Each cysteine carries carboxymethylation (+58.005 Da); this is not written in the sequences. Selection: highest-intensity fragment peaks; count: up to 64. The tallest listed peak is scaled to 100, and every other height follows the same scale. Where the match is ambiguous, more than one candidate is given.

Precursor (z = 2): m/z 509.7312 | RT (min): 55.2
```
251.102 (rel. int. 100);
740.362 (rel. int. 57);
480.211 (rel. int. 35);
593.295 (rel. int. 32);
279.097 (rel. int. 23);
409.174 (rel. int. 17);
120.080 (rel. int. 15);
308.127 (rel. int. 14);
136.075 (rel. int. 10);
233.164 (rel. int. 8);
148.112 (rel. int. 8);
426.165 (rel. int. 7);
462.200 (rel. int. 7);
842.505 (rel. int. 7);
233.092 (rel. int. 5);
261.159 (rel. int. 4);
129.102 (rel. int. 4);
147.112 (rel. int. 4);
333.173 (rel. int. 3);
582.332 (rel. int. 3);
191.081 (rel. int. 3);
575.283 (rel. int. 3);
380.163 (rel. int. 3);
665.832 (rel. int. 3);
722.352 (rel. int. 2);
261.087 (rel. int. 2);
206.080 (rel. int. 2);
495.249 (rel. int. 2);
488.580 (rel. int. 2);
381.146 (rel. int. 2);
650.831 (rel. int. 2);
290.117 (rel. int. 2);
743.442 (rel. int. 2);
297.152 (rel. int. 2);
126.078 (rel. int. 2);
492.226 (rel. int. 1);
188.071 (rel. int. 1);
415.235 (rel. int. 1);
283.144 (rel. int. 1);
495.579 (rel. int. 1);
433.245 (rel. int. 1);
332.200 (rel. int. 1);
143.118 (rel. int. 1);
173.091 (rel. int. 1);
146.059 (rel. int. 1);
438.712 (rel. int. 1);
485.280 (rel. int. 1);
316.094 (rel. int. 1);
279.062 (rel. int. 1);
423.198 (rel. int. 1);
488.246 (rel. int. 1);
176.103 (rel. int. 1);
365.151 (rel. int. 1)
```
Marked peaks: y1+ at 147.112, y2+ at 308.127, y3+ at 409.174, y4+ at 480.211, y5+ at 593.295, y5++ at 297.152, y6+ at 740.362, b2+ at 279.097, b3+ at 426.165, y1-H2O+ at 129.102, y2-H2O+ at 290.117, y4-H2O+ at 462.200, y5-H2O+ at 575.283, y6-H2O+ at 722.352, b2-H2O+ at 261.087, a2+ at 251.102, int AT at 173.091, int FI-CO at 233.164, int FI at 261.159, int FIAT at 433.245, immonium F at 120.080, immonium Y at 136.075
Assignment: DYFIATCK (almost certain, 99%)
Modified residues: only the fixed ones
Chemical formula: C46H67N9O15S
Precursor error: +0.1 ppm
Backbone bonds with an ion: 6 of 7
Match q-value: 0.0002
Source protein: Complement C1r subcomponent (C1R, P00736)
Residues: 332-339
Organism: Homo sapiens
Order not shown by the fragments: D1-Y2

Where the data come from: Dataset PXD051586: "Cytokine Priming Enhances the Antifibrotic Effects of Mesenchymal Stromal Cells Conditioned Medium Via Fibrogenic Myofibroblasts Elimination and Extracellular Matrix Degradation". The sample material stems from Homo sapiens. Sample conditions: strain: adipose-derived mesenchymal stromal cells; material: conditioned medium; treatment: none (resting); extract: proteins retained on 3 kDa filter. Proteins were digested with trypsin. The mass spectrometer used for acquisition was Orbitrap Fusion.